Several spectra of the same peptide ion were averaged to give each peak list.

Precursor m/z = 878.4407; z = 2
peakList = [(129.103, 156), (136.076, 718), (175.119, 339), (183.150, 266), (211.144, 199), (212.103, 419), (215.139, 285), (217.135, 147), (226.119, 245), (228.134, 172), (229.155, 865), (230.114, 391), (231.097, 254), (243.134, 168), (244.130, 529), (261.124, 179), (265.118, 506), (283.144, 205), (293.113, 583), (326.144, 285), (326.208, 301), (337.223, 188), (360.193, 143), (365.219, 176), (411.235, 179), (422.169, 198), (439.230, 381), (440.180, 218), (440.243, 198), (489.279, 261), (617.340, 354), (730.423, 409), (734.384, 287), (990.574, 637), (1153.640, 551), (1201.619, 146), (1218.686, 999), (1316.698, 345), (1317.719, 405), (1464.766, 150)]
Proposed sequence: EYFYYLFLQSNLR
Estimated confidence: confident, 99%
Other possibilities: none
PTMs: none
Formula: C86H118N18O22
Explained intensity: 41%
Peak labels: 136.08: Y immonium | 175.12: y(1) | 265.12: a(2) | 293.11: b(2) | 422.17: b(3)-H2O | 440.18: b(3) | 489.28: y(4) | 617.34: y(5) | 730.42: y(6) | 990.57: y(8) | 1153.64: y(9) | 1316.70: y(10) | 1317.72: y(10) M+1

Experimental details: Organism of origin: Escherichia coli. Precursor fragmentation: HCD.